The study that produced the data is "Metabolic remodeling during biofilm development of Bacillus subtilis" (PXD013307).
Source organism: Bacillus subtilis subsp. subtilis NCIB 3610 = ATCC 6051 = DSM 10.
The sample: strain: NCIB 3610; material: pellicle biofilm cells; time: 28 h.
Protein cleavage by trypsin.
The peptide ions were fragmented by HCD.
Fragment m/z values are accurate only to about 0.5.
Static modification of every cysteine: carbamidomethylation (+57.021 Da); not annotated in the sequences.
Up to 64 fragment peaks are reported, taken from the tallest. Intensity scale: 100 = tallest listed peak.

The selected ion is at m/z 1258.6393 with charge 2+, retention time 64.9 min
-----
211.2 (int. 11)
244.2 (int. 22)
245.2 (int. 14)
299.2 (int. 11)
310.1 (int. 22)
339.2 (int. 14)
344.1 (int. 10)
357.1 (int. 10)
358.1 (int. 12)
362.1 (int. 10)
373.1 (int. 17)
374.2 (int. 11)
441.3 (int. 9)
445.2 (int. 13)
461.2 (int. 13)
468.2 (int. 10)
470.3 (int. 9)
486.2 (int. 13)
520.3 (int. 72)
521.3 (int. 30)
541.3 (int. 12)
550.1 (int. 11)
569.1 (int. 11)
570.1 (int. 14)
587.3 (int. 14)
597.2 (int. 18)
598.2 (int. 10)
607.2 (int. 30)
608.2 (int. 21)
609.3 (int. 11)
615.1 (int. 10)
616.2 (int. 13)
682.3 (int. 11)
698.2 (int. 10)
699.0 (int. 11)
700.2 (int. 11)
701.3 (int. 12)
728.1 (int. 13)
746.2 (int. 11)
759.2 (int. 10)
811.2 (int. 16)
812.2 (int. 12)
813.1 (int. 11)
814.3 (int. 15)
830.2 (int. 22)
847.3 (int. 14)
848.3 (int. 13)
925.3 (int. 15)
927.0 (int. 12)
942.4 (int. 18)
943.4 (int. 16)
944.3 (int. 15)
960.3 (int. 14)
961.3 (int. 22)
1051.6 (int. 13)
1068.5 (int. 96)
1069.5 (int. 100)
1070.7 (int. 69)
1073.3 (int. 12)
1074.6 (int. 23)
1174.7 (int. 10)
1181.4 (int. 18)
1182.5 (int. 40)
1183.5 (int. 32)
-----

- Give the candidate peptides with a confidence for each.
  ELNEEMTLLVYLPSNYSPLYK, probability 99%

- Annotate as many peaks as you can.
  * 310.1 = y_2
* 357.1 = b_3
* 468.2 = b_4-H2O
* 486.2 = b_4
* 520.3 = y_4
* 521.3 = y_4 isotope
* 587.3 = a_5
* 597.2 = b_5-H2O
* 607.2 = y_5
* 615.1 = b_5
* 728.1 = b_6-H2O
* 746.2 = b_6
* 830.2 = b_7-NH3
* 847.3 = b_7
* 942.4 = b_8-H2O
* 960.3 = b_8
* 1068.5 = y_9
* 1073.3 = b_9
* 1181.4 = y_10